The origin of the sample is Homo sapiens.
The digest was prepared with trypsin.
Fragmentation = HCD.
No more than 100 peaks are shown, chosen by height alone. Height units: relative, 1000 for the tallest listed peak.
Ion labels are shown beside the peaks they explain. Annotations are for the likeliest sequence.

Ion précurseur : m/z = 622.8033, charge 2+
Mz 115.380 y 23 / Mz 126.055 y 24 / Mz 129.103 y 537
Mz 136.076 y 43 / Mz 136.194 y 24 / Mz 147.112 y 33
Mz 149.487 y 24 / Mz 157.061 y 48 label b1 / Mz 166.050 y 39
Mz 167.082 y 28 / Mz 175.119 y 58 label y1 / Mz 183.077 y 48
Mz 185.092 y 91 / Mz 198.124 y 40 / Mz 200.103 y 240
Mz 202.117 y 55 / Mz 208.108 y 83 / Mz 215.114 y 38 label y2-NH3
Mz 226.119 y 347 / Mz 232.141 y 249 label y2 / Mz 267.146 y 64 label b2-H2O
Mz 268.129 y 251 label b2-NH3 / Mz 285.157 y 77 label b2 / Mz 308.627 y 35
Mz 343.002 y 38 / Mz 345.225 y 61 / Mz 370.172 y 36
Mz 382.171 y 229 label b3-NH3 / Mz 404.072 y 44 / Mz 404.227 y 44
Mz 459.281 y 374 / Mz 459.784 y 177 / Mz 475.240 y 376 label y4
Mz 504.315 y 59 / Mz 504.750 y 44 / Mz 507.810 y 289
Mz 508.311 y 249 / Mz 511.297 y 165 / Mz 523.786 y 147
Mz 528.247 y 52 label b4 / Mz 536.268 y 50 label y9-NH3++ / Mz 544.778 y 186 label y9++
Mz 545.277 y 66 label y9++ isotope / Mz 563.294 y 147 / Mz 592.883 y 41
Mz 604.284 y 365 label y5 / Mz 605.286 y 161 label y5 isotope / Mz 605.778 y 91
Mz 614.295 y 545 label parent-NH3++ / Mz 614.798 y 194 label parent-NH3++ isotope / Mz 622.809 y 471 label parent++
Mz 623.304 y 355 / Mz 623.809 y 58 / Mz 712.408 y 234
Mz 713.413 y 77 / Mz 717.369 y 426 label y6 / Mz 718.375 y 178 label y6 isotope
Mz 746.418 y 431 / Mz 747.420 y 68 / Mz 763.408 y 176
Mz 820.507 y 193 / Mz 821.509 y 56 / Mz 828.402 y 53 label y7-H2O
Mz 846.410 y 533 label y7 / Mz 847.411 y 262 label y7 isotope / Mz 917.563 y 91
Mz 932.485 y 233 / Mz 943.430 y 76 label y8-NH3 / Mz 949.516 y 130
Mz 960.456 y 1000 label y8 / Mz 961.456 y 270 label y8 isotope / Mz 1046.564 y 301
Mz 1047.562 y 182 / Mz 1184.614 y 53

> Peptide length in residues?
Its length is 10 residues.

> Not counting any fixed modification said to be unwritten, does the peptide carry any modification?
Yes, record acetylation on the N-terminus.

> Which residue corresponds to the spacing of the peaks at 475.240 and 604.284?
A residue mass of 129.043, that of glutamate (E), matches the observed gap of 129.044.

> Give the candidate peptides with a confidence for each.
[Acetyl]-NKNELEGWGR (prob. 0.99)